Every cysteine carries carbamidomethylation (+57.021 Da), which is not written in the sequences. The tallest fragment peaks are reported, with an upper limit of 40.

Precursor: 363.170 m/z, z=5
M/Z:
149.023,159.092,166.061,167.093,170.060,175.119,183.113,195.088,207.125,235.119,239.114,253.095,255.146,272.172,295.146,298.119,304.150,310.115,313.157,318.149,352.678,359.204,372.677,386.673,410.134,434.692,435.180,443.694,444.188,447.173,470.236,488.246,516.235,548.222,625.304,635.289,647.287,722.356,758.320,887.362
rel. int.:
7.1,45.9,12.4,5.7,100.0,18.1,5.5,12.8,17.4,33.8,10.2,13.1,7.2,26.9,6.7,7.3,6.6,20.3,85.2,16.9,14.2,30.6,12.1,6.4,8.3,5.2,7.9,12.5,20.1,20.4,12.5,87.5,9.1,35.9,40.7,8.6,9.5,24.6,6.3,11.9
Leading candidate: WQEVTHGHDPHESPR (firm, 99%)
PTMs: none
Formula: C78H110N26O25
Matched intensity: 69%
Protein's organism: Ferrimicrobium acidiphilum
Identified fragments: 175.12 -> y1; 272.17 -> y2; 359.20 -> y3; 488.25 -> y4; 625.30 -> y5; 313.16 -> y5^2+; 722.36 -> y6; 516.24 -> y9^2+; 635.29 -> y11^2+; 444.19 -> b3; 255.15 -> y2-NH3; 470.24 -> y4-H2O; 304.15 -> y5-H2O^2+; 352.68 -> y6-H2O^2+; 298.12 -> b2-NH3; 167.09 -> internal HG-CO; 195.09 -> internal HG; 207.13 -> internal PH-CO; 235.12 -> internal PH; 239.11 -> internal TH; 253.10 -> internal HD; 310.12 -> internal GHD; 447.17 -> internal HGHD; 159.09 -> imm. W

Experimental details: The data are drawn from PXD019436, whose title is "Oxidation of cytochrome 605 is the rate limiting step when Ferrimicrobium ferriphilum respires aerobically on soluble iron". Taxon: Ferrimicrobium acidiphilum DSM 19497. Experimental condition: strain: DSM 19497; material: cells. The proteins were cleaved with trypsin. The instrument was Orbitrap Fusion, and the fragmentation method was HCD.